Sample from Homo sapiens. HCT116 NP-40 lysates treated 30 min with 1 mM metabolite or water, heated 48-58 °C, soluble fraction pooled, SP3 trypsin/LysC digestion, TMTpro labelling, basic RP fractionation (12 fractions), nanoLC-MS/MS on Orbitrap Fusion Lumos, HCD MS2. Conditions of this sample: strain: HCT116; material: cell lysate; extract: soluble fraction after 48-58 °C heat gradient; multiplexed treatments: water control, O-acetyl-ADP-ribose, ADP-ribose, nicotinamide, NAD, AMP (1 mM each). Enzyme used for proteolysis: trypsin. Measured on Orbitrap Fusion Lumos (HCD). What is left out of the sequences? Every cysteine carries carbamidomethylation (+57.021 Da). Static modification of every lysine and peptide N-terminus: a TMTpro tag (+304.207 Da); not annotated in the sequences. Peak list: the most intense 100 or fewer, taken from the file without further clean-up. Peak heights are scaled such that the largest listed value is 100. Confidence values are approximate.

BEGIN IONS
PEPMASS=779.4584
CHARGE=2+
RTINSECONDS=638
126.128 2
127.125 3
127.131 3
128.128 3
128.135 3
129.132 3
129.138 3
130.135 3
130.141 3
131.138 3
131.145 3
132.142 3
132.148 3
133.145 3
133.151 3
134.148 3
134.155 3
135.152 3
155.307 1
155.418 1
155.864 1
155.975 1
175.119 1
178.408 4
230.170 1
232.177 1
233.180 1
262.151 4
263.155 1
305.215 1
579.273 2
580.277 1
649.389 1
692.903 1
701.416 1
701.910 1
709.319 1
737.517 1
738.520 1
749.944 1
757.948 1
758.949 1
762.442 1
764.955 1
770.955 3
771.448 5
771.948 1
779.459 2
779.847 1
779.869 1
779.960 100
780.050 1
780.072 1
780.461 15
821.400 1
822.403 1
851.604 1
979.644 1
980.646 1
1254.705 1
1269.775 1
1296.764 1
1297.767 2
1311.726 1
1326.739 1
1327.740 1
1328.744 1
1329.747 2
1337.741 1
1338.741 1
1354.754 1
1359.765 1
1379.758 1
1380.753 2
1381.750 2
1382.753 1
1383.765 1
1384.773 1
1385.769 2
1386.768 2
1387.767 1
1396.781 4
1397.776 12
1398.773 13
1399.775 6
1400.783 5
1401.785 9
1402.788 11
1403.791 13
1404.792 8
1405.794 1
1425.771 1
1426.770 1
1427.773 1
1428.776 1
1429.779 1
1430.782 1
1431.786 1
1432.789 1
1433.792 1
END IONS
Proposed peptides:
1. KLESTESR (90%)
Modifications: only the fixed ones; Chemical formula: C54[13C]14H118N14[15N]4O22; Theoretical neutral mass: 1556.9019 Da; Precursor mass error: +0.2 ppm; Explained intensity: 22%; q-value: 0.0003; Taxon: Homo sapiens; Measured neutral mass: 1556.902 Da; Stretches of unproven order: L2-E3, S4-E6
Assigned peaks: reporter (126.128) | reporter (127.125) | reporter (127.131) | reporter (128.128) | reporter (128.135) | reporter (129.132) | reporter (129.138) | reporter (130.135) | reporter (130.141) | reporter (131.138) | reporter (131.145) | reporter (132.142) | reporter (132.148) | reporter (133.145) | reporter (133.151) | reporter (134.148) | reporter (134.155) | reporter (135.152) | y1 (175.119) | y2 (262.151) | y2 M+1 (263.155) | whole tag (305.215) | y5 (579.273) | y5 M+1 (580.277) | b1 (737.517) | b1 M+1 (738.520) | prec^2 (779.459) | y7 (821.400) | b3 (979.644) | b6 (1296.764)